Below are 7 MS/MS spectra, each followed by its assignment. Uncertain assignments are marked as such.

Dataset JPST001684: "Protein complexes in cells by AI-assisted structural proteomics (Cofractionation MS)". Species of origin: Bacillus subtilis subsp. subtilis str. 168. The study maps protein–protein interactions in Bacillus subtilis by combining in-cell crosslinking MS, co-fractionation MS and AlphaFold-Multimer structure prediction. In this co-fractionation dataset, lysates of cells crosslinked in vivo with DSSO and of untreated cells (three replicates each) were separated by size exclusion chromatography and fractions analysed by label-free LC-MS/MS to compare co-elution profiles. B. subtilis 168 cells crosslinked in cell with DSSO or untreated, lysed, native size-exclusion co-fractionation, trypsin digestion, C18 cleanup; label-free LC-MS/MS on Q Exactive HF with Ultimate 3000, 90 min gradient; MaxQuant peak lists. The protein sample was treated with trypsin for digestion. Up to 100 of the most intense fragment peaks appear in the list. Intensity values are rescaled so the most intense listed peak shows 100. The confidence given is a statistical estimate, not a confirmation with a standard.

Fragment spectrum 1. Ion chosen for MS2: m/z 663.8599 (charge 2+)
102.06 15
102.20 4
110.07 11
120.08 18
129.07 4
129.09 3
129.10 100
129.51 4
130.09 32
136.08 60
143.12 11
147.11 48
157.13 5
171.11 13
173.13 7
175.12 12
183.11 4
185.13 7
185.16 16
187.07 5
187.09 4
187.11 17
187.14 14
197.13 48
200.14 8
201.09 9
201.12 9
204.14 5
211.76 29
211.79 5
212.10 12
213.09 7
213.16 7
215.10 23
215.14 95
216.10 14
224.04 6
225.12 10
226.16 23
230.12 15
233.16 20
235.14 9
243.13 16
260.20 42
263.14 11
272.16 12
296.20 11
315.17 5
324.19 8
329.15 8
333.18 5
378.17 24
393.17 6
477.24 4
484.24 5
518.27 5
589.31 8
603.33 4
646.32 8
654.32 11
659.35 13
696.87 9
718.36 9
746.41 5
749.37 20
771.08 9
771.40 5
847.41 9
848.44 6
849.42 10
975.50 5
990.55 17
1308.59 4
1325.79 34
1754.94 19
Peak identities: no ion series assigned
Possible sequences: not identified
Observed mass: 1325.705 Da

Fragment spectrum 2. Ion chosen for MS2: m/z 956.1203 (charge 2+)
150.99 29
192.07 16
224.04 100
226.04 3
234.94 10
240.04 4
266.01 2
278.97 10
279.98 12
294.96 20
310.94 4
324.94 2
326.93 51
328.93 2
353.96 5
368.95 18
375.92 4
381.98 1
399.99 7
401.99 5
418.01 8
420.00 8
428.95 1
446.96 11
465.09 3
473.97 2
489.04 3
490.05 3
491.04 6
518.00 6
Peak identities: no ion series assigned
Possible sequences: unknown
Observed mass: 1910.226 Da

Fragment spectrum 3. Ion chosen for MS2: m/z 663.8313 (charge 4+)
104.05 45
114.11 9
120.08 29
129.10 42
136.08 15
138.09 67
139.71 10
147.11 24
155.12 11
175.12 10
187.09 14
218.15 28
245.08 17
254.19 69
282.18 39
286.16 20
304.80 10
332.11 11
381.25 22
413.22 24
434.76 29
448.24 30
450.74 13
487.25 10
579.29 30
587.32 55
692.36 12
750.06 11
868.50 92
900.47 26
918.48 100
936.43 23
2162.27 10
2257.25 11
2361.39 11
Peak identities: no ion series assigned
Possible sequences: not identified
Observed mass: 2651.296 Da

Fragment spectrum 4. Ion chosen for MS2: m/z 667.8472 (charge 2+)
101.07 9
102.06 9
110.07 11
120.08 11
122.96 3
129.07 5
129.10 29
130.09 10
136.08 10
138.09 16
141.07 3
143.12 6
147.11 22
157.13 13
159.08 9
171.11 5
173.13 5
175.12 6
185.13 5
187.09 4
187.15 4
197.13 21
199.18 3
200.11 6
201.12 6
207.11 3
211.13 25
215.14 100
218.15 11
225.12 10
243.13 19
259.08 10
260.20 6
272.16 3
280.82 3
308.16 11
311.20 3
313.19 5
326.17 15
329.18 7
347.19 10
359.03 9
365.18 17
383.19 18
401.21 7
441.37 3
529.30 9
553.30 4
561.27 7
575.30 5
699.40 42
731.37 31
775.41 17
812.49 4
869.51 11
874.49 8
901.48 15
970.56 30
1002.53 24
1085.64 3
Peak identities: no ion series assigned
Possible sequences: unknown
Observed mass: 1333.680 Da

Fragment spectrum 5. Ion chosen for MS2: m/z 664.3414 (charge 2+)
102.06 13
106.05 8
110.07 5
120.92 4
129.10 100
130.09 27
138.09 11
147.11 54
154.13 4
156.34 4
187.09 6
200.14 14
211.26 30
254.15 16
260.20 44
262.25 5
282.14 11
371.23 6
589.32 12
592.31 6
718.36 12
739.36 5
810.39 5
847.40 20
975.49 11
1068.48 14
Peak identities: no ion series assigned
Possible sequences: no confident match
Observed mass: 1326.668 Da

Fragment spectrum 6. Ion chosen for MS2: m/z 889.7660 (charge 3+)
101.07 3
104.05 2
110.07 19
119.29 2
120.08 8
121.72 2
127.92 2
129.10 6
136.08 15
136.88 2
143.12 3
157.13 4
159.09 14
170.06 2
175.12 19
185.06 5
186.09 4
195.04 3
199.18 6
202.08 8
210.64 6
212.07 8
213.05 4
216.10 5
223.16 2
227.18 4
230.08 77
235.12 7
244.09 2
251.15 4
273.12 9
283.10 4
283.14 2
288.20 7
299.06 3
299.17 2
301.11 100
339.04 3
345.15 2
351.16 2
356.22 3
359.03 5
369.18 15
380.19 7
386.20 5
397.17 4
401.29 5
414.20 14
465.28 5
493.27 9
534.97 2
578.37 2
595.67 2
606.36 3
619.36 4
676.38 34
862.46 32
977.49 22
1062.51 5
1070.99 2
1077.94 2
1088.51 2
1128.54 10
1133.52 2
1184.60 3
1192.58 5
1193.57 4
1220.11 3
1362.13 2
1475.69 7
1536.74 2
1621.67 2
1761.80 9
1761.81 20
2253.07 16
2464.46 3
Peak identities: no ion series assigned
Possible sequences: unknown
Observed mass: 2666.276 Da

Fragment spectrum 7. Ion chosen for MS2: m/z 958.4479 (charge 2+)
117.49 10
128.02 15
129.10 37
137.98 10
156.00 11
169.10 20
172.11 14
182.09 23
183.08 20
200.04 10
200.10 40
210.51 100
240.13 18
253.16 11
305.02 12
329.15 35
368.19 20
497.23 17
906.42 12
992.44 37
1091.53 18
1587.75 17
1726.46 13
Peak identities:
  906.42 y7+
  129.10 y1-H2O+
  992.44 b8-H2O+
  1091.53 b9-H2O+
Possible sequences:
- KVNEYFDNVWMDEVK (prob. 60%)
Observed mass: 1914.881 Da